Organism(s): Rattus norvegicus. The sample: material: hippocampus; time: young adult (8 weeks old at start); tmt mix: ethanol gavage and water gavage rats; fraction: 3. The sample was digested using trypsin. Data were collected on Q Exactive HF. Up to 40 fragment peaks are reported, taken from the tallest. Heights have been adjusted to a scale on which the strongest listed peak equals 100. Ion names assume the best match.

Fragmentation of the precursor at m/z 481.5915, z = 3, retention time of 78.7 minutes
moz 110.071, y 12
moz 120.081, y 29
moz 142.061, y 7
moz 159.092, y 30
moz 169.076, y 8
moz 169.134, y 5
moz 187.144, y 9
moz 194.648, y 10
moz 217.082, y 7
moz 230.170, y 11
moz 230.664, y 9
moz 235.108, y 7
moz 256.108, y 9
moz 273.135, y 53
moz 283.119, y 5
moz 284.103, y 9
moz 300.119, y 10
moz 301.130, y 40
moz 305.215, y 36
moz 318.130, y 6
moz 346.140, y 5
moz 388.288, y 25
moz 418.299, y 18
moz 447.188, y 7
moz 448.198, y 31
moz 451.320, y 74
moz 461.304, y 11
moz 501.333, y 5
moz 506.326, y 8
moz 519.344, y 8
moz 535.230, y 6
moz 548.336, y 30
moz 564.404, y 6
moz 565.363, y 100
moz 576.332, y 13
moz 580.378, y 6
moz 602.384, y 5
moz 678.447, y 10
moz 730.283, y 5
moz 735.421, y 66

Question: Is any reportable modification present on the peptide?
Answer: Yes. Modification(s): a TMTpro tag on K9.

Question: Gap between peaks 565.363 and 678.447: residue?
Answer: gap=113.084; residue=leucine or isoleucine (L/I); residue mass=113.084

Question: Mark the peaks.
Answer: y1 +K[TMTpro] (451.320), y2 +N (565.363), y3 +L (678.447), b2 +NW (301.130), b3 +F (448.198), b4 +S (535.230), y2-NH3 (548.336), b2-H2O (283.119), b2-NH3 (284.103), a2 (273.135), internal SE (217.082), internal FS (235.108), internal SET-H2O (300.119), internal SET (318.130), imm F (120.081), imm W (159.092), tag ion (305.215)

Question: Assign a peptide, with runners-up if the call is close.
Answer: NWFSETLNK[TMTpro] [high]

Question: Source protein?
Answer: Apolipoprotein C-I (Apoc1, P19939), residues 70 to 78.

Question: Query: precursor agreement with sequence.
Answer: By calculation the m/z is 481.5915, which means an error of 0.0 ppm.

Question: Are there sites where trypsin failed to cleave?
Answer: There are none.